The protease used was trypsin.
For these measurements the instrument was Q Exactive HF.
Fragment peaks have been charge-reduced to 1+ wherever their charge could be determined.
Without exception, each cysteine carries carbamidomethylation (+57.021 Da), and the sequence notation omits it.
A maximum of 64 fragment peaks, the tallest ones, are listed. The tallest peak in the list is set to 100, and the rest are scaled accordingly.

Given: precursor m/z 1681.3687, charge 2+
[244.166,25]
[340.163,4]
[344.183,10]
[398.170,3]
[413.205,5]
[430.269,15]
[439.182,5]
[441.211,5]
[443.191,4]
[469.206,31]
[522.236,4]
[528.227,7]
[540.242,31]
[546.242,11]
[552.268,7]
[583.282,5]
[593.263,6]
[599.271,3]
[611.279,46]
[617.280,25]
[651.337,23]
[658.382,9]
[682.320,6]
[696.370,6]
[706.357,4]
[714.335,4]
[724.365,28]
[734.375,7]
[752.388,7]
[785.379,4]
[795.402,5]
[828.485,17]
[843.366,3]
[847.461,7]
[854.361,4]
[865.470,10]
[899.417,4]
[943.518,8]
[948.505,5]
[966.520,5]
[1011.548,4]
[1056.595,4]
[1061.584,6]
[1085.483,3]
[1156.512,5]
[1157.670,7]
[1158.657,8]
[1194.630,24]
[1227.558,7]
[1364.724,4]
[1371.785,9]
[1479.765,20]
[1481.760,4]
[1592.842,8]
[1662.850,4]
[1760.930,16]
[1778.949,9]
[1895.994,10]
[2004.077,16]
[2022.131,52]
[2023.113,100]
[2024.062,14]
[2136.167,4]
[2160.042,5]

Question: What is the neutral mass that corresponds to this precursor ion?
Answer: Multiplying (m/z − 1.00728) by 2 gives a neutral mass of 3360.723 Da.

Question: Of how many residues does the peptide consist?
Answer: 34 residues.

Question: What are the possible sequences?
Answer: [+42.0106]-TVTSDAPAGGGEAAIPPEDLVTLTIDGIDISVPK (prob. 99%)

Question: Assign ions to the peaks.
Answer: y2 at 244.166; int. PAGGG at 340.163; b3 at 344.183; b4-H2O at 413.205; y4 at 430.269; int. PPED at 439.182; int. PAGGGE at 469.206; b5-H2O at 528.227; b5 at 546.242; int. PPEDL at 552.268; b6-H2O at 599.271; b6 at 617.280; int. PPEDLV at 651.337; y6 at 658.382; b7 at 714.335; b8 at 785.379; y8 at 828.485; b10 at 899.417; y9 at 943.518; y19 2+ at 1011.548; y10 at 1056.595; b12 at 1085.483; b13 at 1156.512; y11 at 1157.670; b14 at 1227.558; y28-NH3 2+ at 1364.724; y13 at 1371.785; y19-H2O at 2004.077; y19 at 2022.131